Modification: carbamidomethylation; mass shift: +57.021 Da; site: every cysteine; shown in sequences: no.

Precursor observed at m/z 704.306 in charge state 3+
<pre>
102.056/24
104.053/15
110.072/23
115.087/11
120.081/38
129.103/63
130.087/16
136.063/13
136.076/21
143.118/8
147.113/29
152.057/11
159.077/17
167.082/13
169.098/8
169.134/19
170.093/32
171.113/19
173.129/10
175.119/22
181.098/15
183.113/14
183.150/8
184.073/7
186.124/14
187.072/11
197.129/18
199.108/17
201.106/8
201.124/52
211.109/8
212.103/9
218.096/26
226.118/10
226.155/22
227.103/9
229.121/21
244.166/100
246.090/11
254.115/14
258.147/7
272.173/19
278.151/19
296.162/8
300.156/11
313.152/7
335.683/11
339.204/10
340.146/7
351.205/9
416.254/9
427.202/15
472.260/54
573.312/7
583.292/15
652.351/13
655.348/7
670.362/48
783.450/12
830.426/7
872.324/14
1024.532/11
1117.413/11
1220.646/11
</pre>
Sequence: NMDS[Phospho]KGEEEDLLPTPMPK (prob. 0.90)
Modifications: phosphorylation on S4 | Formula: C85H140N21O35PS2 | Theoretical neutral mass: 2109.9000 Da | Backbone bonds with an ion: 7 of 17 | From protein: Uncharacterized protein (NCU01277, Q7S7B5) | Position in protein: 105-122 | Taxon: Neurospora crassa
Peak labels: 102.06 E immonium | 104.05 M immonium | 129.10 y1-H2O | 130.09 y1-NH3 | 147.11 y1 | 218.10 a2 | 226.16 y2-H2O | 244.17 y2 | 246.09 b2 | 278.15 y5-H2O++ | 296.16 int(PTP) | 335.68 y6++ | 427.20 int(PTPM) | 472.26 y4 | 573.31 y5 | 652.35 y6-H2O | 670.36 y6 | 783.45 y7 | 1117.41 b10-H3PO4

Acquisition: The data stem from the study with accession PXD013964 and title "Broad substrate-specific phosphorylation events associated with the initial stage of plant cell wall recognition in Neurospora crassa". The sample under study is from Neurospora crassa. Sample details: strain: FGSC 2489; genotype: wild type; medium: Vogel's salts, pre-grown on 2% sucrose; treatment: cellobiose; dose: 0.5%; time: 2 minute; extract: IMAC phosphopeptide enrichment. enzyme=trypsin. Source instrument: Q Exactive.